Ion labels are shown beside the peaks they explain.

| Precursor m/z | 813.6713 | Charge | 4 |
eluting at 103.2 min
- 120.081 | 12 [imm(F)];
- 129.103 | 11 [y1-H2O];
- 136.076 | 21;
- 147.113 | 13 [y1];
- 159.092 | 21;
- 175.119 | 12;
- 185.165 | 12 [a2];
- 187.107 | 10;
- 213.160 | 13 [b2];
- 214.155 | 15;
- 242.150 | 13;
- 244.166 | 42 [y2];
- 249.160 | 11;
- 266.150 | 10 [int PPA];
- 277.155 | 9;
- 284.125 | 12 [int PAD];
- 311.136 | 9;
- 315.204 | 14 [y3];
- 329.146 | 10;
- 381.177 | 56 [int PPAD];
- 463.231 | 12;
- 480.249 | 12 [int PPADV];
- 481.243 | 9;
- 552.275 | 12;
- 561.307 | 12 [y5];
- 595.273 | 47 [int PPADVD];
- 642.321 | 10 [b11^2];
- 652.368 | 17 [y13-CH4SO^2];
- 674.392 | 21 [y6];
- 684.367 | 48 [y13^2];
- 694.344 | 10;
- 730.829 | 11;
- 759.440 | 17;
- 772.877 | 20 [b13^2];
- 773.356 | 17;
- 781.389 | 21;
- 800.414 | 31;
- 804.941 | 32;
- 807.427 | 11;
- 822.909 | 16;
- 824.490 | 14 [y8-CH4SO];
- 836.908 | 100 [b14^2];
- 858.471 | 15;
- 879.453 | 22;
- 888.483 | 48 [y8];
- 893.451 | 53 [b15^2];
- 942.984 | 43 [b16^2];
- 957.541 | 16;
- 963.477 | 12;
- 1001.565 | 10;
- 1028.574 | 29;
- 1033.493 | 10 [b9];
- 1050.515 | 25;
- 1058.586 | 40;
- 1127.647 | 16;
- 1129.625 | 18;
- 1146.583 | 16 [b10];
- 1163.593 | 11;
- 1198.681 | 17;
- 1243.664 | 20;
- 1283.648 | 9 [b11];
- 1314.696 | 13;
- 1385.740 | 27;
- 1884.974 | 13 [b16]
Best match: VLMFSHGFNIHFNQIVPPADVDVIM[+15.9949]VAPK
Confidence: very strong, 99%
Calculated monoisotopic mass: 3250.6671 Da
Precursor error: -3.4 ppm
Share of listed intensity explained: 53%
Bonds covered: 14 of 28
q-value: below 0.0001
Order taken from the database: V1-L2, M3-N9, F12-N13, P17-V21, D22-V23, M25-V26
Further peaks fit a co-eluting peptide: QIAANAGLEGSVIVER, charge 2, m/z 813.95; its peaks: y1 175.119, b2 242.150, y7 759.440, y9 1001.565, y10 1058.586, y11 1129.625, y12 1243.664, y13 1314.696, y14 1385.740

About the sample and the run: Organism: Moorella thermoacetica ATCC 39073. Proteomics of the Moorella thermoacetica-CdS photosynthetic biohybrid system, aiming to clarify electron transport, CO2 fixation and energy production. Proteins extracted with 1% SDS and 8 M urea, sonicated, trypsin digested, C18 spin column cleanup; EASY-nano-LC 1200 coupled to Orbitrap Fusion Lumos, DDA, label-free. The sample: strain: ATCC 39073. Enzyme: trypsin. Instrument = Orbitrap Fusion Lumos; fragmentation = HCD.